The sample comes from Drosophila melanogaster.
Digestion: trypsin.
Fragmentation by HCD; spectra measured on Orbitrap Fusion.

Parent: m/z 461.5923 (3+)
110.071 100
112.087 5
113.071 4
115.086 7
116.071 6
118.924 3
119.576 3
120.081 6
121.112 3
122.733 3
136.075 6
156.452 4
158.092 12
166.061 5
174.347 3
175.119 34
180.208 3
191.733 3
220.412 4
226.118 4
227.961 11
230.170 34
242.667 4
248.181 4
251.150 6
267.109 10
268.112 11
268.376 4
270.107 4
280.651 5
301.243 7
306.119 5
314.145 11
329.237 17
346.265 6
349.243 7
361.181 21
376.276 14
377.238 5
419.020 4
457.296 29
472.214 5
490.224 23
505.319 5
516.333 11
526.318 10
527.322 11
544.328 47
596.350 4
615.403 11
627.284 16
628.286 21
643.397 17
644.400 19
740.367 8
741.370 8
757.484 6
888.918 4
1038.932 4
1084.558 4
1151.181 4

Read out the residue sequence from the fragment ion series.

Precursor: m/z 461.5923; charge: 3+; neutral mass: 1381.755 Da.

y fragments, read from the C-terminus, starting with one water and one proton (19.018):
y1 175.119: +156.101 = R
y ion 361.181: +186.062 = a gap that could be W, or A + D, or E + G
y ion 490.224: +129.043 = E
y ion 627.284: +137.060 = H
y ion 740.367: +113.083 = L/I
The gap from the last y ion to the whole peptide (MH+) is 642.40, which corresponds to a gap, left open

Series: b; read from: N-terminus; start: a proton (1.007):
b1 329.237: +328.230 = V with the terminal +229.16
b2 457.296: +128.059 = Q
b3 544.328: +87.032 = S
b4 643.397: +99.069 = V

Sequence with mass gaps: [TMT6plex]-VQSVLHE<186.062>R. L is written for L/I.

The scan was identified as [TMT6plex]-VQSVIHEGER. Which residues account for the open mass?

GE weighs 186.064, for the gap of 186.062.
Whole peptide: calculated 1381.752 Da, measured 1381.755.

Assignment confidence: secure, 99%
Fragment ions:
110.071,H immonium
112.087,R-NH3 immonium
158.092,y1-NH3
175.119,y1
230.170,whole tag
251.150,internal-IH
267.109,internal-HE
301.243,a1
314.145,y5(2+)
329.237,b1
361.181,y3
457.296,b2
472.214,y4-H2O
490.224,y4
516.333,a3
526.318,b3-H2O
544.328,b3
615.403,a4
627.284,y5
643.397,b4
740.367,y6